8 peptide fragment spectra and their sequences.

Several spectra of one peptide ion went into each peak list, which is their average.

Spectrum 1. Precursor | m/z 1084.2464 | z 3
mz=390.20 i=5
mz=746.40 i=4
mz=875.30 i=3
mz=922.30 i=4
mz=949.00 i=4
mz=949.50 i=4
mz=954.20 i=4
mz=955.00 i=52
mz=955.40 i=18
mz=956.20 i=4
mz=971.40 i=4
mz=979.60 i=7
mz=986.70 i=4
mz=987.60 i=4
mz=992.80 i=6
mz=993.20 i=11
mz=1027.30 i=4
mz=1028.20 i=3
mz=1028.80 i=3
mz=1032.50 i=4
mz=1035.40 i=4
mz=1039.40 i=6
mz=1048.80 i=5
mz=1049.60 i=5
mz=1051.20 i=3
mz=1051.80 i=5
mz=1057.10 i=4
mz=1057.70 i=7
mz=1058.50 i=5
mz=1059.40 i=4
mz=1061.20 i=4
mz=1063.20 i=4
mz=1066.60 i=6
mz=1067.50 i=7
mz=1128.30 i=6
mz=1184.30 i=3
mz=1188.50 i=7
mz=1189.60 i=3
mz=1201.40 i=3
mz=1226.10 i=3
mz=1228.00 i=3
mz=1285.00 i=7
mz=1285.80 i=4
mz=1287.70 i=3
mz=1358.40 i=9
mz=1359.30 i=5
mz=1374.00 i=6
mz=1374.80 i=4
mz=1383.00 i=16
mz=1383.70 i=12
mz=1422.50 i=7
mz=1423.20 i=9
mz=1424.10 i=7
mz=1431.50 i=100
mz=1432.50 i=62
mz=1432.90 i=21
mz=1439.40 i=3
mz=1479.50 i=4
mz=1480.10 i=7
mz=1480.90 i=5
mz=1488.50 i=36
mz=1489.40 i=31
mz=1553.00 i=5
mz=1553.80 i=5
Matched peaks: 746.40 y6, 875.30 y7 +E, 1287.70 y11, 1184.30 y20++, 1383.00 y24++, 1431.50 y25++ +P, 955.00 y25+++, 1488.50 y26++ +N, 390.20 b3 +FKN, 1423.20 y25-NH3++, 979.60 b9-H2O, 1066.60 b10-H2O
Assignment: FKNPPVNSLSLEFLTEFVISLEKLENDK
ID confidence: fairly high, 90%

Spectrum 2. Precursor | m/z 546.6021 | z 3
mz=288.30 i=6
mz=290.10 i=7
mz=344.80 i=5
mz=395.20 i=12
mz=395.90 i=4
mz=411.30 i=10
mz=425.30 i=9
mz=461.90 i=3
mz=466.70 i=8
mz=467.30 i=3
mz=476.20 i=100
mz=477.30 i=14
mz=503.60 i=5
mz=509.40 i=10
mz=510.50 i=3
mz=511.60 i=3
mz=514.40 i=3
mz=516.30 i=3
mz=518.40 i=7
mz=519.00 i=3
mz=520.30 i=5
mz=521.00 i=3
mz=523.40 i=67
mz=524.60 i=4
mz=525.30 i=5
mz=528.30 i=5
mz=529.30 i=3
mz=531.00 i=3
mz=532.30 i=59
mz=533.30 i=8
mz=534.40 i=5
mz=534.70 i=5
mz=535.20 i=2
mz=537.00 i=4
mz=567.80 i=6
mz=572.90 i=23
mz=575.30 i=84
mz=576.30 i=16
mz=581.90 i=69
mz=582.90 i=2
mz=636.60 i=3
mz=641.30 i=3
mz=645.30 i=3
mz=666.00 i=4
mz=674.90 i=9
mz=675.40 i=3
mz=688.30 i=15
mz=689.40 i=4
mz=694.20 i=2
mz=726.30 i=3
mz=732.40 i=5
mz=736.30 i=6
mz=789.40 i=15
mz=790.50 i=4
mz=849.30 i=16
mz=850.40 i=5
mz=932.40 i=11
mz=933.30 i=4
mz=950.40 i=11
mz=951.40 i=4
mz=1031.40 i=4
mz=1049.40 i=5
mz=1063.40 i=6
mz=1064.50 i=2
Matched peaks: 290.10 y2 +DR, 476.20 y3 +W, 575.30 y4 +V, 688.30 y5 +I, 789.40 y6 +T, 395.20 y6++, 726.30 y11++, 736.30 b6, 849.30 b7 +I, 425.30 b7++, 950.40 b8 +T, 1063.40 b9 +I, 532.30 b9++, 581.90 b10++ +V, 674.90 b11++ +W, 732.40 b12++ +D, 932.40 b8-H2O, 466.70 b8-H2O++, 572.90 b10-H2O++, 523.40 b9-H2O++ or y12+++, 477.30 y3 iso1, 576.30 y4 iso1, 689.40 y5 iso1, 790.50 y6 iso1, 850.40 b7 iso1, 933.30 b8-H2O iso1, 951.40 b8 iso1, 1064.50 b9 iso1
Assignment: ADRDDYITIVWDR
ID confidence: high, 99%

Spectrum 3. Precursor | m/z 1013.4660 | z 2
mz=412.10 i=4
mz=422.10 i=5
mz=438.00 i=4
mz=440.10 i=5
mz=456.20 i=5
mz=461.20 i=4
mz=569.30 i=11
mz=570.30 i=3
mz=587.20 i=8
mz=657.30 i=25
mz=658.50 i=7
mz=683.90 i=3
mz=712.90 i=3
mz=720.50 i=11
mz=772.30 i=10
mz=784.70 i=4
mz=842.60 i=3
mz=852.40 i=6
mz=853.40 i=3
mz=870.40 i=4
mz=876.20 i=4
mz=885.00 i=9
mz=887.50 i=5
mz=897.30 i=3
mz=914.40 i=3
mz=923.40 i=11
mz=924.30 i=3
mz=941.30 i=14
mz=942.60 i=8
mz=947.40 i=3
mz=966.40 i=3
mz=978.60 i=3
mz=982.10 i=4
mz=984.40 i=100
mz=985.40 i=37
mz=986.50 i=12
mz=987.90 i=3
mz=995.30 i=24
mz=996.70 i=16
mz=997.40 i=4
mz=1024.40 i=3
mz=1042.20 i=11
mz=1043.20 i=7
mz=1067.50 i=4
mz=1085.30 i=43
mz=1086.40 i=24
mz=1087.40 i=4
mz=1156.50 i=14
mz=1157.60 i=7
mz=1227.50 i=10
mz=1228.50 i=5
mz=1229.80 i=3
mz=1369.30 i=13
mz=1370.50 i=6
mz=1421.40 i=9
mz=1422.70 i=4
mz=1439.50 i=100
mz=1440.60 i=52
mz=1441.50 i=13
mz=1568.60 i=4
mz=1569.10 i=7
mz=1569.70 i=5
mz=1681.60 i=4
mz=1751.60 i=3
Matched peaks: 461.20 y4, 657.30 y6 +PV, 772.30 y7 +D, 984.40 y9 +PD, 1085.30 y10 +T, 1156.50 y11 +A, 1227.50 y12 +A, 1439.50 y14 +PD, 720.50 y14++, 1568.60 y15 +E, 784.70 y15++, 1681.60 y16 +L, 885.00 y17++ +S, 587.20 b5, 941.30 b9, 1751.60 b17, 966.40 y9-H2O, 1067.50 y10-H2O, 440.10 b4-H2O, 569.30 b5-H2O, 852.40 b8-H2O, 923.40 b9-H2O, 1024.40 b10-H2O, 985.40 y9 iso1, 1086.40 y10 iso1, 1157.60 y11 iso1, 1228.50 y12 iso1, 1440.60 y14 iso1
Assignment: EQSLEPDAATPDDPVDAQK
ID confidence: high, 99%

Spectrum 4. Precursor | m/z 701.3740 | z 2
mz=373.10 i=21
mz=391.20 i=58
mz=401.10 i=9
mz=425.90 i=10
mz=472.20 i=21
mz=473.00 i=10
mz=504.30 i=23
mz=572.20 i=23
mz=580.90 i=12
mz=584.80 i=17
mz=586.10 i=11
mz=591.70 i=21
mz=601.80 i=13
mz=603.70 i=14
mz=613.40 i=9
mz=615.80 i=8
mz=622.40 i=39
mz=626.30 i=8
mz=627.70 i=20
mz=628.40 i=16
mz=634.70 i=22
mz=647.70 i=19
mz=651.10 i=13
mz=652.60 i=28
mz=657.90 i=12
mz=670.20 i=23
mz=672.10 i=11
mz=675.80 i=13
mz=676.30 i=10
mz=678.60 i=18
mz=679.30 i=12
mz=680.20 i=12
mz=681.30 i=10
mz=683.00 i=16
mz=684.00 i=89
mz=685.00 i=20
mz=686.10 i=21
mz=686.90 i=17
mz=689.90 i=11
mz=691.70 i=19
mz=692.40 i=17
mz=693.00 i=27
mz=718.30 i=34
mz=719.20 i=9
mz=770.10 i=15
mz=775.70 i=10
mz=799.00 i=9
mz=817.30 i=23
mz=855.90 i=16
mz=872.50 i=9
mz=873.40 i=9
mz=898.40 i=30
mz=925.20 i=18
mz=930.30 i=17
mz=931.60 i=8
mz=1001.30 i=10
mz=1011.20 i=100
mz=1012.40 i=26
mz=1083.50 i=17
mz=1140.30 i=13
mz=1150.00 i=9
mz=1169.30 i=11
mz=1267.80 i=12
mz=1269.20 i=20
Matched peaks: 472.20 y4, 684.00 y6 +VL, 898.40 y8 +LT, 1011.20 y9 +L, 391.20 b4, 504.30 b5 +L, 718.30 b7 +LT, 817.30 b8 +V, 930.30 b9 +L, 373.10 b4-H2O, 692.40 prec-H2O++, 685.00 y6 iso1, 719.20 b7 iso1
Assignment: ECSALLTVLEPAR
ID confidence: fairly high, 90%

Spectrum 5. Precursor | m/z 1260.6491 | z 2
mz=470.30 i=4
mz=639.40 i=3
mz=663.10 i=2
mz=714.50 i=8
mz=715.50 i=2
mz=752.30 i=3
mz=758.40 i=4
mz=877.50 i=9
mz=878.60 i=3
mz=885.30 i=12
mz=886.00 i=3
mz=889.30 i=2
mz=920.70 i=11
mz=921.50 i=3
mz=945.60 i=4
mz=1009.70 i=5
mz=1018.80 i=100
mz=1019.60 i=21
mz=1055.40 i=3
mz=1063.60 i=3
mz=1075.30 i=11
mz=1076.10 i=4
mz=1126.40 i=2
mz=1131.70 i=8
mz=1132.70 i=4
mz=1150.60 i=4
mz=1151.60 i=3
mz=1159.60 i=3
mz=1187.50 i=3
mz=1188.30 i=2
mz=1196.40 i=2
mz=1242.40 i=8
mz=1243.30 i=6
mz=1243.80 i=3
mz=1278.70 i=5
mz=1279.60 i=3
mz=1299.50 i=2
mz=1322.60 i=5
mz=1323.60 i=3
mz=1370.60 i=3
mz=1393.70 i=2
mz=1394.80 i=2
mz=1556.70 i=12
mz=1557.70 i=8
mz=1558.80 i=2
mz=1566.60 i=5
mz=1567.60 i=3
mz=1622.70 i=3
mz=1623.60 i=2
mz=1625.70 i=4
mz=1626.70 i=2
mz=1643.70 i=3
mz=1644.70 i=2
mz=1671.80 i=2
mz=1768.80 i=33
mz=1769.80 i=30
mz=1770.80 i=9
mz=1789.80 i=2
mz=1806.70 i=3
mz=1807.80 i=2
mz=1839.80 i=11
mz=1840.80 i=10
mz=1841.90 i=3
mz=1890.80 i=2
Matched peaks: 470.30 y4, 714.50 y6 +PF, 877.50 y7 +Y, 1063.60 y9 +GE, 1150.60 y10 +S, 1278.70 y11 +K, 1393.70 y12 +D, 1556.70 y13 +Y, 1671.80 y14 +D, 1768.80 y15 +P, 885.30 y15++, 1839.80 y16 +A, 920.70 y16++, 1018.80 y18++ +PV, 1075.30 y19++ +I, 1131.70 y20++ +I, 752.30 b7, 1242.40 b11, 1370.60 b12 +K, 1643.70 b15 +SGE, 1806.70 b16 +Y, 1625.70 b15-H2O, 1789.80 b16-NH3, 715.50 y6 iso1, 878.60 y7 iso1, 1151.60 y10 iso1, 1243.30 b11 iso1, 1279.60 y11 iso1, 1394.80 y12 iso1, 1557.70 y13 iso1, 1644.70 b15 iso1, 1769.80 y15 iso1, 1807.80 b16 iso1, 1840.80 y16 iso1
Assignment: EEIIPVAPDYDKSGEYPFPLIK
ID confidence: high, 99%

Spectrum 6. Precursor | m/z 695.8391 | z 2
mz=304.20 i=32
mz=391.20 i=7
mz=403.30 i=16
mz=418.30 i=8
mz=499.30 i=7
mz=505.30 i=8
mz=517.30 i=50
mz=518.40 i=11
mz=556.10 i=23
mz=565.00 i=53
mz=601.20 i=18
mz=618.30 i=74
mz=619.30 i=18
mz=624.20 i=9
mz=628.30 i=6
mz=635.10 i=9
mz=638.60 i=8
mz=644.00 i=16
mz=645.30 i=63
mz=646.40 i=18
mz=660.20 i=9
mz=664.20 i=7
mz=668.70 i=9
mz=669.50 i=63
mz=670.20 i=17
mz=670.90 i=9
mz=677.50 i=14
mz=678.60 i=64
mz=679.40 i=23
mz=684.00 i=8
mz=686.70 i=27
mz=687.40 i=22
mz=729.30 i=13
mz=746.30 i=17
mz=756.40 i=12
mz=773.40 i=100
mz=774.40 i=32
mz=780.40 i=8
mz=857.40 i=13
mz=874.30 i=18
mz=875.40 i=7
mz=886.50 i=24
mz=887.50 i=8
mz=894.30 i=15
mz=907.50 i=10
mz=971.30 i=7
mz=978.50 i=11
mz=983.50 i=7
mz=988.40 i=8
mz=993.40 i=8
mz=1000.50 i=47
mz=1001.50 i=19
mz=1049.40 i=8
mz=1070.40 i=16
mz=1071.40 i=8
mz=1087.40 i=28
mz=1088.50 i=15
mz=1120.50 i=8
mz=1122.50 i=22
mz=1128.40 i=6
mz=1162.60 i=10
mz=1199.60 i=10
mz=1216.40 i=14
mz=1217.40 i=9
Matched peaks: 304.20 y2 +ER, 403.30 y3 +V, 517.30 y4 +N, 645.30 y5 +Q, 773.40 y6 +Q, 886.50 y7 +L, 1000.50 y8 +N, 565.00 y9++ +Q, 638.60 y10++ +F, 391.20 b3 +DFQ, 505.30 b4 +N, 618.30 b5 +L, 746.30 b6 +Q, 874.30 b7 +Q, 988.40 b8 +N, 1087.40 b9 +V, 499.30 y4-H2O, 628.30 y5-NH3, 756.40 y6-NH3, 983.50 y8-NH3, 601.20 b5-NH3, 729.30 b6-NH3, 857.40 b7-NH3, 971.30 b8-NH3, 1070.40 b9-NH3, 1199.60 b10-NH3, 686.70 prec-H2O++, 518.40 y4 iso1, 619.30 b5 iso1, 646.40 y5 iso1, 774.40 y6 iso1, 875.40 b7 iso1, 887.50 y7 iso1, 1001.50 y8 iso1, 1071.40 b9-NH3 iso1, 1088.50 b9 iso1
Assignment: DFQNLQQNVER
ID confidence: high, 99%

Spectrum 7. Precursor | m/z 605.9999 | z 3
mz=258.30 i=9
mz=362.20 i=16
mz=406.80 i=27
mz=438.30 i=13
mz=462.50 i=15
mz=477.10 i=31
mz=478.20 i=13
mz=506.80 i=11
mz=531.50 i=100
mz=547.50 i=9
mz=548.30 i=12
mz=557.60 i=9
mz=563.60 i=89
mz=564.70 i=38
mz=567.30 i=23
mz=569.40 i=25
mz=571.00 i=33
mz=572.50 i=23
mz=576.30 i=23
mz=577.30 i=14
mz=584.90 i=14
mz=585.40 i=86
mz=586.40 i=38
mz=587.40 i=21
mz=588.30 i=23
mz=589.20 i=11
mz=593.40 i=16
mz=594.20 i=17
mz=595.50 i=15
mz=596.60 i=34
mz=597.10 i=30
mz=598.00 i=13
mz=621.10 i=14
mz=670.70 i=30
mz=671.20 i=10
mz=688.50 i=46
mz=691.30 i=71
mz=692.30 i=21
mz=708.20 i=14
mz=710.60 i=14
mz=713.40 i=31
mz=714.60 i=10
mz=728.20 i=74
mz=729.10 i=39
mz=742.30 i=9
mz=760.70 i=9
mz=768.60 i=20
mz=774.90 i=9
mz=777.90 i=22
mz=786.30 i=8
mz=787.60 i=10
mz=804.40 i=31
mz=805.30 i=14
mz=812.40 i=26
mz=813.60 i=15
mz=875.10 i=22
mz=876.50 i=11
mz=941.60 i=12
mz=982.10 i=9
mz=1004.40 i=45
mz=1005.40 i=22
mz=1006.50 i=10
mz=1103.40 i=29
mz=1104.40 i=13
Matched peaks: 585.40 y5, 713.40 y6 +K, 812.40 y7 +V, 406.80 y7++, 941.60 y8 +E, 506.80 y9++ +A, 563.60 y10++ +L, 621.10 y11++ +D, 670.70 y12++ +V, 728.20 y13++ +D, 531.50 y14+++ +H, 362.20 b3 +E(-18.01)LH, 477.10 b4 +D, 576.30 b5 +V, 691.30 b6 +D, 804.40 b7 +L, 438.30 b8++ +A, 1004.40 b9 +E, 1103.40 b10 +V, 567.30 y5-H2O, 786.30 b7-H2O, 478.20 b4 iso1, 586.40 y5 iso1, 692.30 b6 iso1, 714.60 y6 iso1, 805.30 b7 iso1, 813.60 y7 iso1, 1005.40 b9 iso1, 1104.40 b10 iso1
Assignment: E(-18.01)LHDVDLAEVKPLVEK
ID confidence: high, 99%

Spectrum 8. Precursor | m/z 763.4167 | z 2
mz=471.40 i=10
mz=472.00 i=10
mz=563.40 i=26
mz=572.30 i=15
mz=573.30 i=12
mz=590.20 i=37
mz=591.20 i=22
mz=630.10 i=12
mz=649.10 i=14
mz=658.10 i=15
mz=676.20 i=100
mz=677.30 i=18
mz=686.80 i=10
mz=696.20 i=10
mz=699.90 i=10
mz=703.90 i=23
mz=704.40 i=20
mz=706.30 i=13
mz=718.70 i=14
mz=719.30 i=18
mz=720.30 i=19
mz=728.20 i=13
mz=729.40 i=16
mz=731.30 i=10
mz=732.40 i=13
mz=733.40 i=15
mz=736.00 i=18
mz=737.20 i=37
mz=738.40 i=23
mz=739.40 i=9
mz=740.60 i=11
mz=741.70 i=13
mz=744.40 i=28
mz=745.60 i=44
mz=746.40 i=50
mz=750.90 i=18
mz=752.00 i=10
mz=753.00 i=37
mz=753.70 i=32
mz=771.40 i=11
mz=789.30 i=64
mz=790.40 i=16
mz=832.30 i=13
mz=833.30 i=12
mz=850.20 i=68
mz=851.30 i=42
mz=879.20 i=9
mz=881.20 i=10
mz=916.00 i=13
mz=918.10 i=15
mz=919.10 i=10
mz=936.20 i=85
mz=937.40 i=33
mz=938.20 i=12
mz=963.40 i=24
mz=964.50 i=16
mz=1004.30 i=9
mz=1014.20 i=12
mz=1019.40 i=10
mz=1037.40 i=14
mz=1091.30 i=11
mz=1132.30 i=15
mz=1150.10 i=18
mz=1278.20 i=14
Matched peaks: 590.20 y5, 737.20 y6 +F, 850.20 y7 +L, 963.40 y8 +I, 676.20 b7, 789.30 b8 +L, 1037.40 b10 +FT, 832.30 y7-H2O, 1019.40 b10-H2O, 677.30 b7 iso1, 790.40 b8 iso1, 851.30 y7 iso1, 964.50 y8 iso1
Assignment: ASLYGAILFTLQQT
ID confidence: fairly high, 90%

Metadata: Sample origin: Rattus norvegicus. Fragmentation method: CID. Low-resolution MS/MS; allow 0.5 m/z on fragment masses.